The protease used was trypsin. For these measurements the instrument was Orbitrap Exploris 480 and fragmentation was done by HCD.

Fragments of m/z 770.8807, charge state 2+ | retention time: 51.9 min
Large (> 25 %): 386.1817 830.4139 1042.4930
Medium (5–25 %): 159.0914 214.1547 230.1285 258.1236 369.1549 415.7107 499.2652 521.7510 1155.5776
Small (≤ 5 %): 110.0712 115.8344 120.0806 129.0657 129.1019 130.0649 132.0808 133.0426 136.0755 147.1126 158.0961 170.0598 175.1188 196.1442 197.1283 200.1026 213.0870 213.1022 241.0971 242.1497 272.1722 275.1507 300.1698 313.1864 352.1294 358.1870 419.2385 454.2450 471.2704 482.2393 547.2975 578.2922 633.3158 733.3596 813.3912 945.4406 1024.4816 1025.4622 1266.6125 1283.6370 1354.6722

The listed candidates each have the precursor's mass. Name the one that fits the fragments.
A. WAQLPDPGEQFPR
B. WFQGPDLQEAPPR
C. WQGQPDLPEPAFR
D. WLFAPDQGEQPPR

Answer: A
Matched fragment ions of the b and y series: 17 for A, 3 for B, 2 for C and 4 for D.

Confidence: confident
Fragment annotation:
Imm-F	120.0806
Imm-W	159.0914
y1+	175.1188
int. AQ	200.1026
int. PD	213.0870
int. QL-CO	214.1547
a2+	230.1285
int. QL	242.1497
b2+	258.1236
y2+	272.1722
int. AQL	313.1864
a3+	358.1870
b3-NH3+	369.1549
b3+	386.1817
y7++	415.7107
y3+	419.2385
a4+	471.2704
b4-NH3+	482.2393
b4+	499.2652
y9++	521.7510
y4+	547.2975
y10++	578.2922
y11-H2O++	633.3158
y6+	733.3596
y7-NH3+	813.3912
y7+	830.4139
y8+	945.4406
y9-H2O+	1024.4816
y9-NH3+	1025.4622
y9+	1042.4930
y10+	1155.5776
y11-NH3+	1266.6125
y11+	1283.6370
y12+	1354.6722